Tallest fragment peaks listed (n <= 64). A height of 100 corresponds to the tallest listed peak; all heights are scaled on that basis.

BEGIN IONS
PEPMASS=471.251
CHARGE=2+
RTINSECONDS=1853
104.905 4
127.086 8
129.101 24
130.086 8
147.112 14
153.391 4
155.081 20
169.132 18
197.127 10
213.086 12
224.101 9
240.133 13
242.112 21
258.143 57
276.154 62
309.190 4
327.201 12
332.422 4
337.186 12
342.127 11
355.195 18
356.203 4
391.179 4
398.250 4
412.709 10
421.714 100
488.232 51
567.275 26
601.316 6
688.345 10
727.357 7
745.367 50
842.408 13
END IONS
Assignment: VPGSLPDEK (high)
Chemical formula: C41H68N10O15
Neutral mass: 940.487 Da
Marked peaks: 147.112 y1 +K, 276.154 y2 +E, 391.179 y3 +D, 488.232 y4 +P, 601.316 y5 +L, 688.345 y6 +S, 745.367 y7 +G, 421.714 y8++ +P, 197.127 b2 +VP, 129.101 y1-H2O, 130.086 y1-NH3, 258.143 y2-H2O, 727.357 y7-H2O, 412.709 y8-H2O++, 169.132 a2, 127.086 internal-PG-CO, 155.081 internal-PG, 213.086 internal-PD, 224.101 internal-PGS-H2O, 242.112 internal-PGS, 342.127 internal-PDE, 355.195 internal-PGSL, 567.275 internal-PGSLPD

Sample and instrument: Cleavage enzyme: trypsin. How were the spectra acquired? On Q Exactive, using HCD.